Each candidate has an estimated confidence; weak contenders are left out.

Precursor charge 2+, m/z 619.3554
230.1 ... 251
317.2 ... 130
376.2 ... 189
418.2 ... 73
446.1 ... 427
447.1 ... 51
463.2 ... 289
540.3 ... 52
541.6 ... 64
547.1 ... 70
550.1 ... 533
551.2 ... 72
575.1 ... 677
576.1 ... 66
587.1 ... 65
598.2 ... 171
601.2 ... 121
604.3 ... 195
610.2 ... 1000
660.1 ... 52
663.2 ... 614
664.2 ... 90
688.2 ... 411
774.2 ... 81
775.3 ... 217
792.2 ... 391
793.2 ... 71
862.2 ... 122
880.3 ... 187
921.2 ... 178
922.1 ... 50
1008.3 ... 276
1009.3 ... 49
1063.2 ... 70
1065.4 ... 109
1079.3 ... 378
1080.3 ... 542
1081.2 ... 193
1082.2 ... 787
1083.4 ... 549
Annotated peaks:
ion	m/z
y_1 +K[+229.1629]	376.2
y_2 +S	463.2
y_3 +S	550.1
y_4 +L	663.2
y_5 +E	792.2
y_6 +E	921.2
b_1 +[+229.1629]-S	317.2
b_2 +E	446.1
b_3 +E	575.1
b_4 +L	688.2
b_5 +S	775.3
b_6 +S	862.2
y_5-18	774.2
a_2	418.2
a_3	547.1
a_4	660.1
parent-18^2	610.2
b_2 isotope	447.1
y_3 isotope	551.2
b_3 isotope	576.1
y_4 isotope	664.2
y_5 isotope	793.2
y_6 isotope	922.1
Rank 1: [+229.1629]-SEELSSK[+229.1629]
ID confidence: near certain, 99%
Runners-up: n/a
Molecular formula: C47[13C]8H94N10[15N]2O19; Calculated monoisotopic mass: 1236.6967 Da; Precursor error: -0.4 ppm; Explained intensity: 59%; Bond coverage: 6 of 6; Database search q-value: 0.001; Observed mass: 1236.696 Da; Stretches of unproven order: none

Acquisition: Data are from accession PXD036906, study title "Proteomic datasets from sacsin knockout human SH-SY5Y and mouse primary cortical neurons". The analysed material came from Mus musculus. The protein sample was treated with trypsin for digestion. Precursor fragmentation: CID. Low-resolution MS/MS; allow 0.5 m/z on fragment masses.